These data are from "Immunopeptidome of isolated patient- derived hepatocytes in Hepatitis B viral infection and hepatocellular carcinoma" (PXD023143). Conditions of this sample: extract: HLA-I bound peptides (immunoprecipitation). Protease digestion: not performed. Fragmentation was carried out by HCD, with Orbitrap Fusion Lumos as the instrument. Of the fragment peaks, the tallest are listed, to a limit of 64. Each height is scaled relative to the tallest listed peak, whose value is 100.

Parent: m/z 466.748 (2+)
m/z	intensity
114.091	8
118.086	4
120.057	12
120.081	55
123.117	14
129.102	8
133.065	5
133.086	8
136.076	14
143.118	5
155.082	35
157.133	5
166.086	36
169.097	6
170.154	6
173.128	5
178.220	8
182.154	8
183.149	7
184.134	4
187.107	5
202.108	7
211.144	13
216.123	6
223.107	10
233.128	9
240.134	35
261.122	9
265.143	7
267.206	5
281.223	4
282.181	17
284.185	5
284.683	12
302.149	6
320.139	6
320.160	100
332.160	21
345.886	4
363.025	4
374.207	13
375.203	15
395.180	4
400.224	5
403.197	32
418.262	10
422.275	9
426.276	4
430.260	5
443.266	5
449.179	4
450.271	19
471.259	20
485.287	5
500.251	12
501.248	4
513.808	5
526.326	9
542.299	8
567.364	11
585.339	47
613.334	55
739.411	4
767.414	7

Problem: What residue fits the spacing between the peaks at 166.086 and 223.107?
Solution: Measured gap 57.021 versus residue mass 57.021: a match to glycine (G).

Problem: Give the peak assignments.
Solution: {"120.081": "Imm-F", "136.076": "Imm-Y", "155.082": "internal-PG", "166.086": "y(1)", "169.097": "internal-PA", "183.149": "internal-PL-CO", "211.144": "internal-PL", "223.107": "y(2)", "233.128": "a(2)", "240.134": "internal-PAA", "261.122": "b(2)", "282.181": "internal-APL", "302.149": "y(3)-H2O", "320.160": "y(3)", "332.160": "b(3)", "375.203": "a(4)", "403.197": "b(4)", "450.271": "internal-PAAPL", "500.251": "b(5)", "585.339": "a(6)", "613.334": "b(6)", "739.411": "a(8)", "767.414": "b(8)"}

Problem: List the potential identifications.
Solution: YPAAPLPGF
Certainty: high, 99%
Alternative assignments: none found

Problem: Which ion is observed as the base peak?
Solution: m/z 320.160 represents y(3), namely the last 3 residues (PGF), charge 1+.

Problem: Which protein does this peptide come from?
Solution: Galactokinase (GALK1, P51570), residues 117 to 125.

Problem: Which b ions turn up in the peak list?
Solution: b2, b3, b4, b5, b6 and b8.